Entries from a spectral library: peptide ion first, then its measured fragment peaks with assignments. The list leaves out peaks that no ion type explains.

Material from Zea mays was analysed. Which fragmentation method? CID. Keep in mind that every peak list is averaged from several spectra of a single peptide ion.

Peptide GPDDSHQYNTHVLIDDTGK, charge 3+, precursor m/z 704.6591
305.175 [0.251] [y3], 535.226 [0.304] [y5], 609.217 [0.261] [b6], 626.743 [0.723] [b11++],
648.307 [0.376] [y6], 676.275 [0.892] [b12++], 688.333 [0.242] [y12++], 698.645 [0.428] [precursor-H2O+++],
698.977 [0.624] [precursor-NH3+++], 699.309 [0.886] [precursor-NH3+++ 13C], 732.817 [0.322] [b13++], 737.277 [0.231] [b7],
761.392 [1.000] [y7], 820.892 [0.363] [y14++], 860.459 [0.762] [y8], 904.389 [0.455] [b16++],
1014.372 [0.151] [b9], 1115.423 [0.206] [b10]
Estimated confidence: 99%

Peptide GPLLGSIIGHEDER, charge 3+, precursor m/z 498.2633
268.159 [0.197] [b3], 304.157 [0.205] [y2], 371.653 [0.125] [y6++], 419.184 [0.103] [y3],
439.145 [0.104] [int(GHED)], 528.249 [0.112] [y9++], 548.221 [0.129] [y4], 556.761 [0.479] [y10++],
604.301 [0.078] [y11-H2O++], 613.304 [0.471] [y11++], 669.847 [0.230] [y12++], 685.282 [0.302] [y5],
742.300 [1.000] [y6], 855.382 [0.599] [y7], 968.459 [0.130] [y8], 1112.512 [0.196] [y10]
Estimated confidence: 99%

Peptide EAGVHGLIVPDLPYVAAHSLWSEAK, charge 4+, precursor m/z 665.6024
258.107 [0.137] [b3], 347.181 [0.133] [y3], 533.237 [0.205] [b6-H2O], 541.255 [0.138] [y10-H2O++],
550.274 [0.135] [y10++], 590.800 [0.117] [y11-H2O++], 592.320 [0.139] [b12-H2O++], 595.303 [0.300] [y16+++],
601.318 [0.251] [b12++], 620.292 [0.172] [y5], 646.327 [0.158] [b7-H2O], 729.865 [0.961] [y13++],
731.386 [0.258] [b14++], 777.418 [0.526] [b8], 786.409 [0.119] [y14++], 820.403 [0.143] [y7],
843.912 [0.130] [y15++], 876.490 [0.309] [b9], 892.446 [1.000] [y16++], 957.469 [0.119] [y8]
Estimated confidence: 99%